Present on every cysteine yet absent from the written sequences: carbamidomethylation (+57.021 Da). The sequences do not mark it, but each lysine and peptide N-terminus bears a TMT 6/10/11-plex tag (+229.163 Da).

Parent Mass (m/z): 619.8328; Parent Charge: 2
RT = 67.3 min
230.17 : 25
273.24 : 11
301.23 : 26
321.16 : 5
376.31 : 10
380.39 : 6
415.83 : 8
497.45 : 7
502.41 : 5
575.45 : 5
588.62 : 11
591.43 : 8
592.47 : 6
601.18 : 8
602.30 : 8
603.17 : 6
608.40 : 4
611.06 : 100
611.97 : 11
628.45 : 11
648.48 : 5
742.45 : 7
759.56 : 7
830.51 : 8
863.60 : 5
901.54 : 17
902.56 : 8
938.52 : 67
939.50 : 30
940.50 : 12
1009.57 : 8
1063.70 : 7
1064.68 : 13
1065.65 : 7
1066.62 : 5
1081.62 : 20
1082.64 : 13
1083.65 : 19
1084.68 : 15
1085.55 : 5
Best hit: APVMMAAYR (0.99)
Explained intensity: 58% | Bonds covered: 7 of 8 | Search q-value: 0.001 | From protein: 4-hydroxy-3-methylbut-2-en-1-yl diphosphate synthase (ferredoxin) (ispG, Q31QC4) | Location: 222-230 | Protein's organism: Synechococcus elongatus | Order not shown by the fragments: P2-V3
Ion assignments:
mz,ion
611.06,prec-H2O++
938.52,y8
939.50,y8 isotope
301.23,b1
901.54,b7
1064.68,b8
273.24,a1
628.45,b4
902.56,b7 isotope
830.51,b6
497.45,b3
759.56,b5
1065.65,b8 isotope
380.39,b2-H2O
321.16,y2-NH3

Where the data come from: The sample was taken from Synechococcus elongatus PCC 7942 = FACHB-805. Conditions of this sample: strain: PCC 7942; time: dusk; extract: soluble supernatant fraction. For digestion, trypsin was used. Mass spectrometer Orbitrap Fusion Lumos, fragmentation CID. The fragment scans are low resolution (about ±0.5 m/z).